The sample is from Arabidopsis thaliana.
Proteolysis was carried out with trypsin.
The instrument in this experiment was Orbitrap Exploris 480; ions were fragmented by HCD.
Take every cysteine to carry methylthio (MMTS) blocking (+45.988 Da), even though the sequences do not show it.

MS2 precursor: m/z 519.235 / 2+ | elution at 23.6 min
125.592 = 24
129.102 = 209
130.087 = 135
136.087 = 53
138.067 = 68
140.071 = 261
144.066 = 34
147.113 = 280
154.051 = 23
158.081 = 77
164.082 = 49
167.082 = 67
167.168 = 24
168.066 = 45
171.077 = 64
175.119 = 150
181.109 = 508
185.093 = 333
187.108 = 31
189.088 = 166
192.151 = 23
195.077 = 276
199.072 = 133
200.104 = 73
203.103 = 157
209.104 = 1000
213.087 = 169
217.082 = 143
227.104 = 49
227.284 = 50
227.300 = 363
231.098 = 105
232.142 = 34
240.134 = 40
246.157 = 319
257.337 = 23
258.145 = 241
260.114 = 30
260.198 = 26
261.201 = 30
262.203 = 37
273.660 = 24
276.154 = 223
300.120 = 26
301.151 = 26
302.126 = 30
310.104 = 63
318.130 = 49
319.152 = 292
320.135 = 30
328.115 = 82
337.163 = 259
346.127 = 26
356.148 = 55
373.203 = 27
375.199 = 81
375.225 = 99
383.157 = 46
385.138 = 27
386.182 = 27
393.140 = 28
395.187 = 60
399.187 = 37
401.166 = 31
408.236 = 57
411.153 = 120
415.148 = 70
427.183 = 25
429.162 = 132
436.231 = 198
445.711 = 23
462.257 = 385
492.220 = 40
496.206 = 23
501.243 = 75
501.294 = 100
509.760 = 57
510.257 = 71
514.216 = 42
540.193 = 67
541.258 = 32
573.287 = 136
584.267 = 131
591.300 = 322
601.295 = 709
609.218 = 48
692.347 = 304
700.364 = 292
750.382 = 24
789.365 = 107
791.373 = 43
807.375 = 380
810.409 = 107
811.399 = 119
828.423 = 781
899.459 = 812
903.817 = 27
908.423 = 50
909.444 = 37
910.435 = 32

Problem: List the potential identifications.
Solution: ETDTESVEK (prob. 0.99)

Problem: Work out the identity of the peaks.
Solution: {"y(1)-H2O": 129.102, "y(1)-NH3": 130.087, "y(1)": 147.113, "a(2)": 203.103, "b(2)-H2O": 213.087, "b(2)": 231.098, "y(2)-H2O": 258.145, "y(2)": 276.154, "a(3)": 318.130, "b(3)-H2O": 328.115, "b(3)": 346.127, "y(3)": 375.225, "y(7)-H2O^2": 395.187, "b(4)-H2O": 429.162, "y(8)-H2O^2": 445.711, "y(4)": 462.257, "y(5)-H2O": 573.287, "y(5)": 591.300, "y(6)": 692.347, "y(7)-H2O": 789.365, "y(7)": 807.375, "y(8)": 908.423}

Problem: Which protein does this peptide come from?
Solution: Neurofilament protein-like protein (At3g05900, F4J9K9), residues 577 to 585 (other genes whose proteins hold it: 2).

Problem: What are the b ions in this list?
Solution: b2 and b3.

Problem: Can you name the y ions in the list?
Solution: y1, y2, y3, y4, y5, y6, y7 and y8.

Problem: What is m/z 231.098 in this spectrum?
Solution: The identity of the m/z 231.098 peak is b(2): the first 2 residues (ET), charge 1+.